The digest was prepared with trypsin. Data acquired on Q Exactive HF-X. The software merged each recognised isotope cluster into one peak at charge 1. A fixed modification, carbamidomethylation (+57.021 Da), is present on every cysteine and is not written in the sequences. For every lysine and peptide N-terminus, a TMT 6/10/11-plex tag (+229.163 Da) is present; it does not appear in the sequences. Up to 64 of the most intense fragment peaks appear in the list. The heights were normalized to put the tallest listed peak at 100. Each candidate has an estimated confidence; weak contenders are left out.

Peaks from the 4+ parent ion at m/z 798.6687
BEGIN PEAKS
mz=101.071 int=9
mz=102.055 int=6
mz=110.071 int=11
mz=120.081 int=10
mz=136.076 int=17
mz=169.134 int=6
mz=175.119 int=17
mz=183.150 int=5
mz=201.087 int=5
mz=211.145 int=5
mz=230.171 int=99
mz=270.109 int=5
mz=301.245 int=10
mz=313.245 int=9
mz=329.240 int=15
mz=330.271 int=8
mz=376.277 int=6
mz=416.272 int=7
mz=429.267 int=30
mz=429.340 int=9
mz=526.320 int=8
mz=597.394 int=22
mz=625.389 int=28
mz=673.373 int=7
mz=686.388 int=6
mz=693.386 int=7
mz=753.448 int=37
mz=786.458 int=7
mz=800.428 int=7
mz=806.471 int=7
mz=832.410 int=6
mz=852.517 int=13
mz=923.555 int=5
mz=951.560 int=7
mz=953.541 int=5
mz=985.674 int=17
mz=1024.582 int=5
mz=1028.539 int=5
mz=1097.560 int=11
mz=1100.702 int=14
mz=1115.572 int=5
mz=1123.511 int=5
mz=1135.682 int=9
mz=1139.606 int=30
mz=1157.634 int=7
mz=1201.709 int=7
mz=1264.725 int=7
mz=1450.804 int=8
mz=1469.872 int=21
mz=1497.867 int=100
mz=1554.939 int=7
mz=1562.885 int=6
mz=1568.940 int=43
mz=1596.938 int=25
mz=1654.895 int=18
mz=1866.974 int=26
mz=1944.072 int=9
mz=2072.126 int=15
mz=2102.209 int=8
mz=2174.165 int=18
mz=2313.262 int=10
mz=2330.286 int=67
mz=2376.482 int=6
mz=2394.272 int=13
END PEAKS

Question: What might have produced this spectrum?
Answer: AQPVQVAEGSEPDGFWEALGGKAAYR
Estimated probability: 0.99
Other candidates: none close

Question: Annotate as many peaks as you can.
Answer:
101.071  imm(Q)
102.055  imm(E)
120.081  imm(F)
136.076  imm(Y)
175.119  y1
230.171  tag ion
270.109  internal-PDG
429.267  b2
526.320  b3
597.394  a4
625.389  b4
753.448  b5
852.517  b6
923.555  b7
951.560  y7
1135.682  y9
1264.725  y10
1450.804  y11
1654.895  y13
1866.974  y15